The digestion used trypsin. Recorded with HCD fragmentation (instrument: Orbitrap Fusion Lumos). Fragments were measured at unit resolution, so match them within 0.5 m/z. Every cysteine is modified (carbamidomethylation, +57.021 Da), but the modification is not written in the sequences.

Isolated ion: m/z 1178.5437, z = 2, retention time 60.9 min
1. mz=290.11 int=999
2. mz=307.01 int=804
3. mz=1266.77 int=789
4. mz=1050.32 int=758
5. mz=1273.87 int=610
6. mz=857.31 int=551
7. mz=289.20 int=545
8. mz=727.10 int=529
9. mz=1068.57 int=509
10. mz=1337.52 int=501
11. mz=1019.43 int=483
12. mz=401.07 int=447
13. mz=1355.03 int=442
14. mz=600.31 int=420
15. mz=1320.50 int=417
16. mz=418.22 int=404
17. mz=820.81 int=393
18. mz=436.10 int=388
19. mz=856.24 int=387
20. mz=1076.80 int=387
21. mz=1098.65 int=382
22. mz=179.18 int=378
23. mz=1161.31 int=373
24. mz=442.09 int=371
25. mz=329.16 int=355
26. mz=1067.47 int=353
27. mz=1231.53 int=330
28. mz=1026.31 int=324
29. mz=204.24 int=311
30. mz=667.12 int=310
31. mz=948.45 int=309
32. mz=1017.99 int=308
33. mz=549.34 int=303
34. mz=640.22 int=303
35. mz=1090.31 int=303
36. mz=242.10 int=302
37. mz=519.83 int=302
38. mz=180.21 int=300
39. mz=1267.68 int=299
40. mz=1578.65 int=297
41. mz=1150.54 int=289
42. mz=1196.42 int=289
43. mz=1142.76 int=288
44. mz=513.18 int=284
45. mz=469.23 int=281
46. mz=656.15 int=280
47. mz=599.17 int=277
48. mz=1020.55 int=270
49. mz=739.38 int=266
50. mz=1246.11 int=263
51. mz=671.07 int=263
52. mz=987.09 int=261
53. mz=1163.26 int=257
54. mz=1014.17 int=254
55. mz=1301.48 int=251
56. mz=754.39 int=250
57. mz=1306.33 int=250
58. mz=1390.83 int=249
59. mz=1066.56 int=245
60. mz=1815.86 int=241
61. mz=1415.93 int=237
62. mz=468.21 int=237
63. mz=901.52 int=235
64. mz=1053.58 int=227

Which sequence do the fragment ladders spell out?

The precursor has m/z 1178.5437 and charge 2+, which gives a neutral mass of 2355.073 Da.

The y series goes from the C-terminus, and its starting value is water plus a proton (19.018):
y1 179.18: +160.16 = C(+57.02)
y2 307.01: +127.83 = K/Q
y3 436.10: +129.09 = E
y4 599.17: +163.07 = Y
y5 656.15: +56.98 = G
y6 727.10: +70.95 = A
y7 856.24: +129.14 = E
y8 1019.43: +163.19 = Y
y9 1090.31: +70.88 = A
y10 1161.31: +71.00 = A
Whole peptide (MH+) minus the last y ion: 1194.77 = an unread stretch

b ions: N-terminus first, starting mass one proton (1.007):
b ion 329.16: +328.15 = an unread stretch
b ion 442.09: +112.93 = L/I
b ion 513.18: +71.09 = A
b ion 600.31: +87.13 = S
b ion 1067.47: +467.16 = an unread stretch
b ion 1266.77: +199.30 = possibly A + K/Q (order not shown)
b ion 1337.52: +70.75 = A

Given the precursor mass, the b ion at 1067.47 and the y ion at 1161.31 break bonds that are 128.31 apart: K/Q

Partial sequence: <328.15>LAS<467.16>(K/Q)AAYEAGYE(K/Q)C. Each L may be isoleucine.

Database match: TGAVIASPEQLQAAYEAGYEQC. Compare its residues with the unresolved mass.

TGAV accounts for the 328.15 gap (calc. 328.175).
PEQL accounts for the 467.16 gap (calc. 467.238).
Total: 2355.069 Da calculated, 2355.073 Da from the precursor.

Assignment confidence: very high, 99%
Fragment assignments: y1 = 179.18, y2 = 307.01, b4 = 329.16, y3 = 436.10, b5 = 442.09, b6 = 513.18, y4 = 599.17, b7 = 600.31, y5 = 656.15, y6 = 727.10, y7 = 856.24, y8 = 1019.43, y8 iso1 = 1020.55, b11 = 1067.47, y9 = 1090.31, y10 = 1161.31, b13 = 1266.77, b13 iso1 = 1267.68, b14 = 1337.52